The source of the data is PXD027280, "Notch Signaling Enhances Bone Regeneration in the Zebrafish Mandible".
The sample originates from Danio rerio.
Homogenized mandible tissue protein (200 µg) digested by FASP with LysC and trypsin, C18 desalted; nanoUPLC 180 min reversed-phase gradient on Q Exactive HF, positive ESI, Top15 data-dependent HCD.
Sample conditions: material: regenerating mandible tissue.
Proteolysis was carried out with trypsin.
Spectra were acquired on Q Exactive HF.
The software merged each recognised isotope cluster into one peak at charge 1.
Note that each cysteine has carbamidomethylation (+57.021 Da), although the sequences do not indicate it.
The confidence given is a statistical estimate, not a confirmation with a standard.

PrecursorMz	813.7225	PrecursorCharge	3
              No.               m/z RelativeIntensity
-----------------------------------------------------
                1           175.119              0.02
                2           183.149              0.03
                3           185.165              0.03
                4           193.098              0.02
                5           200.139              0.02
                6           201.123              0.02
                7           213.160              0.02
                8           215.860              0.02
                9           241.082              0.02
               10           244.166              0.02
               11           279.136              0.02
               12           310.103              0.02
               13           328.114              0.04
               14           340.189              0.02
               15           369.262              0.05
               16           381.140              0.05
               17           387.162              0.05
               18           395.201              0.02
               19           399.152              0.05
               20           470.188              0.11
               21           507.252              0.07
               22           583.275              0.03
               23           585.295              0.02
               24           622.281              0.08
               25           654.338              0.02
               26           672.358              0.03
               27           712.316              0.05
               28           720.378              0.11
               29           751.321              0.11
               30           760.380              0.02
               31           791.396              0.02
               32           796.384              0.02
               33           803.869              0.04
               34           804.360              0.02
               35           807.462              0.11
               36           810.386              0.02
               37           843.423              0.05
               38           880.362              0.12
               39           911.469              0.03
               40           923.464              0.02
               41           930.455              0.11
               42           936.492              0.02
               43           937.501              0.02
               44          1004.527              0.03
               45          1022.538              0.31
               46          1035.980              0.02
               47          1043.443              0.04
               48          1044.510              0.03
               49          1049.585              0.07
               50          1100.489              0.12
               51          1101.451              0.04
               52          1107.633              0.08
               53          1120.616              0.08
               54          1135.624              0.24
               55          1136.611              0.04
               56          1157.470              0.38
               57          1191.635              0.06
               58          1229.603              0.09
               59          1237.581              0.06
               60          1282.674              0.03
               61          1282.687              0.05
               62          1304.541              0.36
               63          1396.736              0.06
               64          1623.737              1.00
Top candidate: VLRPPGGGSSNIFGGYEEDSSASR
ID confidence: very likely
Modifications: none; Mass error: -0.2 ppm; Backbone bonds with an ion: 11 of 23; From protein: Jupiter microtubule associated homolog 2 (jpt2, F1Q6E4); Organism: Danio rerio
Assigned peaks:
* 175.119 = y1
* 507.252 = y5
* 622.281 = y6
* 751.321 = y7
* 880.362 = y8
* 1157.470 = y11
* 1304.541 = y12
* 213.160 = b2
* 369.262 = b3
* 1022.538 = b11
* 1135.624 = b12
* 1282.687 = b13
* 1396.736 = b15
* 1004.527 = b11-H2O
* 185.165 = a2
* 1107.633 = a12